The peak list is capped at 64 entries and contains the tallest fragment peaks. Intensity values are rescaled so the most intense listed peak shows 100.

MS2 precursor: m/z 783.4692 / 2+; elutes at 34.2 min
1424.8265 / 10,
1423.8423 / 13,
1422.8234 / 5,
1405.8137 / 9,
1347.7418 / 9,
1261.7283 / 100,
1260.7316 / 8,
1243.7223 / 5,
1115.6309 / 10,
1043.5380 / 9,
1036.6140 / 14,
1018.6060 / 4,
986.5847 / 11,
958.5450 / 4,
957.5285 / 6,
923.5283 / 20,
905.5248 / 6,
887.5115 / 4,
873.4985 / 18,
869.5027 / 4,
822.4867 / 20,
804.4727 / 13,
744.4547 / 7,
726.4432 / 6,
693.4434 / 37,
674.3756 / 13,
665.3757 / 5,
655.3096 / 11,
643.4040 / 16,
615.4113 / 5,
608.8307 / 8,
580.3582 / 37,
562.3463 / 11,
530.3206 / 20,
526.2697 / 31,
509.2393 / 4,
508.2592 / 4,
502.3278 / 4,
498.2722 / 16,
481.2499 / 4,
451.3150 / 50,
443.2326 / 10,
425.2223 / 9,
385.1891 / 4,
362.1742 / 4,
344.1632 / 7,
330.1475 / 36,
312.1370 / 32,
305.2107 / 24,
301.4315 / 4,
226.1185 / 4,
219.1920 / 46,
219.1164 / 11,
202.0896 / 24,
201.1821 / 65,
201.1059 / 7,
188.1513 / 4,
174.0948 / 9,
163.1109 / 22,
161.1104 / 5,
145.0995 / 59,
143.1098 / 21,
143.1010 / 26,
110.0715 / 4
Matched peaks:
intact tag	305.2107
y1+	451.3150
a2+	502.3278
b2+	530.3206
y2-H2O+	562.3463
y2+	580.3582
a3+	615.4113
b3+	643.4040
y3+	693.4434
b4-H2O+	726.4432
b4+	744.4547
y4-H2O+	804.4727
y4+	822.4867
b5+	873.4985
y5-H2O+	905.5248
y5+	923.5283
b6+	986.5847
y6-H2O+	1018.6060
y6+	1036.6140
b7+	1115.6309
Likeliest peptide: (itraq8)-PQLTEIEK(itraq8) (0.99)
Chemical formula: C56[13C]14H120N16[15N]2O21; Precursor error: -3.0 ppm; Backbone bonds with an ion: 6 of 7; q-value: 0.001; Protein's organism: Penaeus vannamei; Observed mass: 1564.924 Da; Order not fixed by the main ion series: P1-Q2

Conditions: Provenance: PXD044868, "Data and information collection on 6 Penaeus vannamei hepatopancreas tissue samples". Sample organism: Penaeus vannamei. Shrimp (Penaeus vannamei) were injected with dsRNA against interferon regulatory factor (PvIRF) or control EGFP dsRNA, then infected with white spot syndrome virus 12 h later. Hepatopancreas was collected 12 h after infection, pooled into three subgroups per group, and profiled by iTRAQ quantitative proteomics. Experimental condition: material: hepatopancreas; treatment: white spot syndrome virus infection; time: 12 h post infection. Digestion protease: trypsin. Instrument for these spectra: Q Exactive HF.